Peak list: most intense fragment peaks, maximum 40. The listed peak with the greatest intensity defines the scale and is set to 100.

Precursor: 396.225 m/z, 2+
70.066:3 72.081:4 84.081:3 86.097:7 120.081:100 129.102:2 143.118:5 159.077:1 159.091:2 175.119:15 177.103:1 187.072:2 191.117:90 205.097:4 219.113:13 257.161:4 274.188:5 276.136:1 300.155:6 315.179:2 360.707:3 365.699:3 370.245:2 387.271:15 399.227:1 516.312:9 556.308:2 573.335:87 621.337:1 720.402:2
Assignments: Imm-F 120.08, a2 191.12, y5 573.34, y3 387.27, y1 175.12, b2 219.11, y4 516.31, Imm-L/I 86.10, internal-GEL 300.16, y2 274.19, internal-FG 205.10, Imm-V 72.08, y2-NH3 257.16, y6 2+ 360.71, y6 720.40, internal-GE 187.07, y5-NH3 556.31, y3-NH3 370.25, internal-FG-CO 177.10, internal-GE-CO 159.08, b3 276.14, internal-GELV 399.23
Matches: {"AFGELVR": "99%"}
Elemental formula: C36H58N10O10 | Intensity explained: 95% | Bond coverage: 6 of 6 | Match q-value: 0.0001 | Protein: Dipeptidyl peptidase 3 (SMACR_04358, A0A8S9A2N1) | Residues: 405-411 | Stretches of unproven order: none

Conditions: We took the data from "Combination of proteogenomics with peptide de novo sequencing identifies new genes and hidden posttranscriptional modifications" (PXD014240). The sample analysed here came from Sordaria macrospora. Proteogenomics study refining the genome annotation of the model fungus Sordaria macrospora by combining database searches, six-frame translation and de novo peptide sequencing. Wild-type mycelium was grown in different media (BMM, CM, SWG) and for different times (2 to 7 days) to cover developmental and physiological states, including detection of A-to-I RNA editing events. Sample details: strain: R19027 (wild type); genotype: wild type; genome: PRJNA391581; material: mycelium; time: 7 days; medium: BMM liquid medium; method: trypsin digestion, pH 8. Proteins were subjected to digestion with trypsin.